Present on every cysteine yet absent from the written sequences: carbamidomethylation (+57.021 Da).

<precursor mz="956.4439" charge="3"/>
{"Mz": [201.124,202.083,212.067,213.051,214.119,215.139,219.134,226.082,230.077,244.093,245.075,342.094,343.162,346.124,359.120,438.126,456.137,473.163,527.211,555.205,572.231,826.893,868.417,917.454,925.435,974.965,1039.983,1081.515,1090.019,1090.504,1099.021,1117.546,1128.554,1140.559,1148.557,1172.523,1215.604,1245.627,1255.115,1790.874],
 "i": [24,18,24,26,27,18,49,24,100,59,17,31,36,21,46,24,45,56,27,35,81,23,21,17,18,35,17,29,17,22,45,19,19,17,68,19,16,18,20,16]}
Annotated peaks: y(2) +TV = 219.134, y(9) = 1117.546, y(15) = 1790.874, y(18)++ +NEY = 1099.021, y(19)++ +V = 1148.557, y(21)++ +NV = 1255.115, b(2) +DN = 230.077, b(3) +E = 359.120, b(4) +N = 473.163, b(5) +V = 572.231, y(2)-H2O = 201.124, y(18)-H2O++ = 1090.019, y(18)-NH3++ = 1090.504, b(2)-H2O = 212.067, b(2)-NH3 = 213.051, b(3)-NH3 = 342.094, b(4)-NH3 = 456.137, b(5)-NH3 = 555.205, a(2) = 202.083, int. NV = 214.119, int. NE-H2O = 226.082, int. NE = 244.093, int. DE = 245.075, int. ENV = 343.162, int. DET = 346.124
Proposed peptide: DNENVVNEYSSELEKHQLYIDETV
Match probability: 90%
Alternatives: nothing close
Modified residues: none; Monoisotopic mass: 2866.3145 Da; Mass error: -1.6 ppm; Intensity explained: 74%; From protein: Fibrinogen beta chain (FGB, P02675); Measured neutral mass: 2866.310 Da; Peptide ends: one end was not made by the enzyme

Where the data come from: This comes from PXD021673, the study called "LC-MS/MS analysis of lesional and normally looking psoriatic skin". Species: Homo sapiens. Conditions of this sample: material: healthy skin; clinical group: healthy volunteer. The protein sample was treated with trypsin for digestion. For these measurements the instrument was Q Exactive and fragmentation was done by HCD.